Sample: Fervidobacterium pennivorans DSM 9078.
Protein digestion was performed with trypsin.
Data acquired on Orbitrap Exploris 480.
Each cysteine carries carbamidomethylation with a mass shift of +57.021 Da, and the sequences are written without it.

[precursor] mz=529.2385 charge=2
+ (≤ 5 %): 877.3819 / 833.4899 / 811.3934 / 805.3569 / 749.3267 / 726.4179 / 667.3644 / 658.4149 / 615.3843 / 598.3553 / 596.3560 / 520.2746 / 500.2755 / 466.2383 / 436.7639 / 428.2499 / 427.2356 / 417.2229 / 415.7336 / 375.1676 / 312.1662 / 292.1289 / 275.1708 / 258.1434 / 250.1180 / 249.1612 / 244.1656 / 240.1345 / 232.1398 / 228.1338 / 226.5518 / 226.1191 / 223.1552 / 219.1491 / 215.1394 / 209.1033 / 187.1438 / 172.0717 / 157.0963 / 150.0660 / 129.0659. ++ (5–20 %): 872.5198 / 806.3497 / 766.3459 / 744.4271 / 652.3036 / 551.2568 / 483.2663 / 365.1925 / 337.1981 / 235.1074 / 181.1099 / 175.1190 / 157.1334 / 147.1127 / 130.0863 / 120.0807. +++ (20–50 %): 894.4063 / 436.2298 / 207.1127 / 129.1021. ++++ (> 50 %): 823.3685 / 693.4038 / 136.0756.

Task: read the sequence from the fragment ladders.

Since the precursor at m/z 529.2385 has charge 2+, its neutral mass is 1056.462 Da.

Reading from the C-terminal end, the y series starts at water plus a proton (19.018):
y1 175.1190: +156.1012 = R
y2 232.1398: +57.0208 = G
y4 436.2298: +204.0900 = a gap that may be F + G (this step gives no order)
y5 551.2568: +115.0270 = D
y6 652.3036: +101.0468 = T
y7 766.3459: +114.0423 = N
y8 823.3685: +57.0226 = G
y9 894.4063: +71.0378 = A
Intact peptide (MH+) less the final y ion: 163.06 = Y

Reading the b ions from the N-terminus, with a proton (1.007) as the start:
b2 235.1074: +234.1001 = a gap that may be A + Y, or F + S, or H + P (this step gives no order)
b3 292.1289: +57.0215 = G

Reading, N- to C-terminus: YAGNTD(204.0900 Da)GR (unresolved stretches are given as masses).

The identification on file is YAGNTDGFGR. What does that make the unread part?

Gap 204.0900 -> GF (204.090)
Peptide mass: 1056.462 Da (calculated).

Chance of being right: 99%
Annotation: 120.0807 [F immonium], 129.0659 [AG internal], 136.0756 [Y immonium], 172.0717 [GN internal], 175.1190 [y1], 207.1127 [a2], 232.1398 [y2], 235.1074 [b2], 292.1289 [b3], 375.1676 [y7-NH3²⁺], 436.2298 [y4], 551.2568 [y5], 652.3036 [y6], 749.3267 [y7-NH3], 766.3459 [y7], 805.3569 [y8-H2O], 806.3497 [y8-NH3], 823.3685 [y8], 877.3819 [y9-NH3], 894.4063 [y9]